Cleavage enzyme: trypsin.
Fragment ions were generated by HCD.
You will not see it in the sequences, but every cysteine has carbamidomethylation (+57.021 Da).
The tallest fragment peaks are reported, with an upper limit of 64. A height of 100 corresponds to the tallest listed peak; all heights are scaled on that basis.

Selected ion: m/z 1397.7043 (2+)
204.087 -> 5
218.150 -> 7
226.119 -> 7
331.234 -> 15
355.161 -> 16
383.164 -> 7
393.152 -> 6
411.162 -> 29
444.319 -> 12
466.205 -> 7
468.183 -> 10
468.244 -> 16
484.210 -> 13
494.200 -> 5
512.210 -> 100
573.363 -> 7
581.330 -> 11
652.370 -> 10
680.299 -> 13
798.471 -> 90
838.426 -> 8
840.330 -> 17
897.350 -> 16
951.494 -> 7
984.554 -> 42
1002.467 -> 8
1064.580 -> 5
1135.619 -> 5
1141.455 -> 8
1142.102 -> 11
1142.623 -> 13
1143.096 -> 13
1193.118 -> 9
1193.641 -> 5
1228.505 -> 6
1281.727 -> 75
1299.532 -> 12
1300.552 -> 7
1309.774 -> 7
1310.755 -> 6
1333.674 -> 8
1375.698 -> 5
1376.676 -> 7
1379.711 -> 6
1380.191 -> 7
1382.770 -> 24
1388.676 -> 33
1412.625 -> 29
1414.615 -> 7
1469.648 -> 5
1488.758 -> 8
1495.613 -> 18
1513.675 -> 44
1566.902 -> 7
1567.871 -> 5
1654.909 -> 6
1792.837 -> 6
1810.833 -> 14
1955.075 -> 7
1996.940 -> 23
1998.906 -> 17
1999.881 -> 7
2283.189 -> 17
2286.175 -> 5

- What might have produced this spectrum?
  {"[+42.0106]-SGSHTPACGPFSALTPSIWPQEILAK": "very strong, 99%"}

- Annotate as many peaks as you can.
  512.210 is b5+, 798.471 is y7+, 1281.727 is y11+, 1513.675 is b15+, 984.554 is y8+, 1388.676 is precursor-H2O++, 411.162 is b4+, 1412.625 is b14+, 1382.770 is y12+, 1996.940 is b19+, 840.330 is b8+, 2283.189 is y21+, 468.244 is PQEI internal, 355.161 is PQE internal, 897.350 is b9+, 331.234 is y3+, 1810.833 is b18+, 680.299 is b7+, 444.319 is y4+, 1299.532 is b13+, 1142.102 is y21++, 581.330 is PQEIL internal, 652.370 is PQEILA internal, 1955.075 is y18+, 1566.902 is y14+, 218.150 is y2+, 573.363 is y5+, 226.119 is PQ internal, 1792.837 is b18-H2O+, 393.152 is b4-H2O+, 1228.505 is b12+, 494.200 is b5-H2O+

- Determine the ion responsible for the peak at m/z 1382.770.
  m/z 1382.770, ion y12+, the last 12 residues (TPSIWPQEILAK), charge 1+.